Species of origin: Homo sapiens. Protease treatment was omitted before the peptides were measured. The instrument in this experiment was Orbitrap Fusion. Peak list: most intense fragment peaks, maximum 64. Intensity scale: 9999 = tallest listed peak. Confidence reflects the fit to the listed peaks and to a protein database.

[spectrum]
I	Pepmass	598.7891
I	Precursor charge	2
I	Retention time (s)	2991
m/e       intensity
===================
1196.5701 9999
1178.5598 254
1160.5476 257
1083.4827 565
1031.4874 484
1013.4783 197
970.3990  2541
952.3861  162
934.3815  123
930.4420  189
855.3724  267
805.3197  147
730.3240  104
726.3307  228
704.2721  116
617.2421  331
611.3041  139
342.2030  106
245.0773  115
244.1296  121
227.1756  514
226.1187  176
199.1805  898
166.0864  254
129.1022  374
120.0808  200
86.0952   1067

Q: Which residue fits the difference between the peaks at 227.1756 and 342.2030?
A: The gap comes to 115.0274. The residue that fits is aspartate (D), residue mass 115.0269.

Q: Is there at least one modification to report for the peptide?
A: No, none.

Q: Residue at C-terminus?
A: That is phenylalanine (F).

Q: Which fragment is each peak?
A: 166.09 is y1 +F | 611.30 is y5 | 726.33 is y6 +D | 855.37 is y7 +E | 970.40 is y8 +D | 1083.48 is y9 +L | 227.18 is b2 +IL | 342.20 is b3 +D | 930.44 is b8 | 1031.49 is b9 +T | 952.39 is y8-H2O | 1013.48 is b9-H2O | 199.18 is a2 | 1196.57 is prec | 86.10 is Imm-L/I | 120.08 is Imm-F

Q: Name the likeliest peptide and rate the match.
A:
  ILDEDKESTF [99%]